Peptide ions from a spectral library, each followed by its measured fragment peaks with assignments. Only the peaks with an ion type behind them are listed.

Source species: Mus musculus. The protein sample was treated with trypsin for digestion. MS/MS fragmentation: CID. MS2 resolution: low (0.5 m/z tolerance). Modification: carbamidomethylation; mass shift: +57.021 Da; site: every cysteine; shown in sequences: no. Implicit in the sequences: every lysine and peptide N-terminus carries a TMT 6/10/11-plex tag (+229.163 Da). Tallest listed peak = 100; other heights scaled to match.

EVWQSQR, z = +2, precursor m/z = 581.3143
picco 175.1 int. 10 "y1"
picco 303.1 int. 4 "y2"
picco 331.2 int. 10 "a1"
picco 359.1 int. 43 "b1"
picco 373.1 int. 10 "y3-NH3"
picco 390.1 int. 8 "y3"
picco 430.1 int. 14 "a2"
picco 458.2 int. 49 "b2"
picco 501.0 int. 6 "y4-NH3"
picco 518.0 int. 11 "y4"
picco 572.4 int. 100 "precursor-H2O++"
picco 644.1 int. 38 "b3"
picco 704.2 int. 41 "y5"
picco 705.3 int. 5 "y5 isotope"
picco 772.3 int. 75 "b4"
picco 773.5 int. 6 "b4 isotope"
picco 803.1 int. 54 "y6"
picco 804.1 int. 11 "y6 isotope"
picco 841.2 int. 9 "b5-H2O"
picco 859.2 int. 28 "b5"
picco 959.3 int. 7 "a6"
picco 969.3 int. 11 "b6-H2O"
picco 987.3 int. 36 "b6"
picco 988.3 int. 5 "b6 isotope"
Confidence: almost certain, 99%

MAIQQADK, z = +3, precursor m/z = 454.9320
picco 337.3 int. 24 "b4++"
picco 345.8 int. 21 "y4++"
picco 376.3 int. 10 "y1"
picco 377.2 int. 3 "y1 isotope"
picco 401.2 int. 35 "b5++"
picco 409.9 int. 2 "y5++"
picco 436.9 int. 100 "b6++"
picco 449.1 int. 21 "precursor-H2O+++"
picco 491.3 int. 50 "y2"
picco 492.4 int. 4 "y2 isotope"
picco 545.2 int. 8 "b3"
picco 546.2 int. 3 "b3 isotope"
picco 562.2 int. 18 "y3"
picco 563.2 int. 4 "y3 isotope"
picco 673.2 int. 10 "b4"
picco 674.3 int. 3 "b4 isotope"
picco 690.2 int. 5 "y4"
picco 691.2 int. 2 "y4 isotope"
Confidence: almost certain, 99%

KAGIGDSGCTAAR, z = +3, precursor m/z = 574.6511
picco 175.2 int. 3 "y1"
picco 294.4 int. 4 "b1++"
picco 329.8 int. 6 "b2++"
picco 358.3 int. 16 "b3++"
picco 415.0 int. 15 "b4++"
picco 418.2 int. 2 "y4"
picco 443.3 int. 7 "b5++"
picco 500.9 int. 100 "b6++"
picco 544.4 int. 17 "b7++"
picco 635.4 int. 5 "y6"
picco 652.9 int. 8 "b9++"
picco 694.5 int. 8 "b10-H2O++"
picco 703.5 int. 13 "b10++"
picco 722.3 int. 46 "y7"
picco 723.3 int. 5 "y7 isotope"
picco 738.9 int. 20 "b11++"
picco 774.3 int. 23 "b12++"
picco 837.3 int. 3 "y8"
picco 894.3 int. 13 "y9"
picco 895.2 int. 2 "y9 isotope"
picco 1007.4 int. 2 "y10"
picco 1064.4 int. 3 "y11"
picco 1135.6 int. 3 "y12"
Confidence: almost certain, 99%